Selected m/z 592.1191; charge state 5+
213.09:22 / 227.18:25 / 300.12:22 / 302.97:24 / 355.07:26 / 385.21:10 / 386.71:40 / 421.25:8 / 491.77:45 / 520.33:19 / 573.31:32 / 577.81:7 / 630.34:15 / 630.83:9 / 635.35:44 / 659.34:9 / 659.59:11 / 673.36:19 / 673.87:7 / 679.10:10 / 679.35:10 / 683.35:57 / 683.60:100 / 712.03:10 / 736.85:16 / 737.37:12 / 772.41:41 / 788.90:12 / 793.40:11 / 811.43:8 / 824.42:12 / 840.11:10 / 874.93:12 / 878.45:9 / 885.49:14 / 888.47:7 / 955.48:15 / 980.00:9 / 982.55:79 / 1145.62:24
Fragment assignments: 213.09 -> int(PD); 227.18 -> b_2; 300.12 -> int(PDS); 386.71 -> y_6++; 421.25 -> y_3; 491.77 -> y_8++; 520.33 -> y_4; 573.31 -> y_9++; 635.35 -> y_5; 673.36 -> y_11++; 772.41 -> y_6; 788.90 -> y_13++; 824.42 -> y_14++; 840.11 -> y_22+++; 878.45 -> y_23+++; 885.49 -> y_7; 888.47 -> y_15++; 982.55 -> y_8; 1145.62 -> y_9
Match: LIPDSIGKDIEKACQSIYPLHDVFVR (99%)
Mods: none
Precursor mass error: +2.1 ppm
Intensity explained: 55%
Bond coverage: 14 of 25
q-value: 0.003
Order not shown by the fragments: S5-E11, C14-Q15, S16-I17, F24-R26

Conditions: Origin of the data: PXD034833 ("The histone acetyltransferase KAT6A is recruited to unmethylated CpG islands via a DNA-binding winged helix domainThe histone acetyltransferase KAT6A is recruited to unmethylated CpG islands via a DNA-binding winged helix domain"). Organism(s): Homo sapiens. Recorded for this sample: strain: HEK293; material: cells; extract: FLAG immunoprecipitation. Proteolysis was carried out with trypsin. Fragmentation by HCD; spectra measured on Q Exactive HF.